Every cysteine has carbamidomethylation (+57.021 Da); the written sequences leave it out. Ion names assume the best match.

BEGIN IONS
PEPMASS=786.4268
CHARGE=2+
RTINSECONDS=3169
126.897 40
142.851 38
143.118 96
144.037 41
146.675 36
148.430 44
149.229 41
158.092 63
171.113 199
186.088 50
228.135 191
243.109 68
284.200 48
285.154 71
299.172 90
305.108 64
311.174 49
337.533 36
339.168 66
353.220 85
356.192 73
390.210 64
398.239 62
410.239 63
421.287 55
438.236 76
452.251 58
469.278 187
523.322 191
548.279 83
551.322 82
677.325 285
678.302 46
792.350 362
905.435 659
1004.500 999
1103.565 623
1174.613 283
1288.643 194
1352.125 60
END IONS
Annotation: y10 at 1004.50 | y9 at 905.44 | y11 at 1103.57 | y8 at 792.35 | y7 at 677.33 | y12 at 1174.61 | b2 at 171.11 | y13 at 1288.64 | int. LN at 228.14 | b5 at 469.28 | a2 at 143.12 | int. LNA at 299.17 | y6 at 548.28 | b6-NH3 at 551.32 | int. NAV at 285.15 | y4 at 390.21 | y1-NH3 at 158.09 | b4 at 398.24 | b5-NH3 at 452.25 | int. NA at 186.09 | b3 at 284.20
Match: GLLNAVVIDESAASGR
How sure: 99%
Mods: none | Calculated mass: 1570.8315 Da | Precursor error: +4.8 ppm | Matched intensity: 80% | Taxon: Sordaria macrospora | Observed mass: 1570.839 Da | Residues the ladder does not order: G1-L2, S11-A12, A13-R16

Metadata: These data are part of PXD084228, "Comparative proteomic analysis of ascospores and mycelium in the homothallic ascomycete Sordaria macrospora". The biological source of the sample is Sordaria macrospora. Conditions of this sample: genotype: wild type; medium: SWG medium. The proteins underwent trypsin digestion. Instrument used: Q Exactive HF. Fragmentation used: HCD.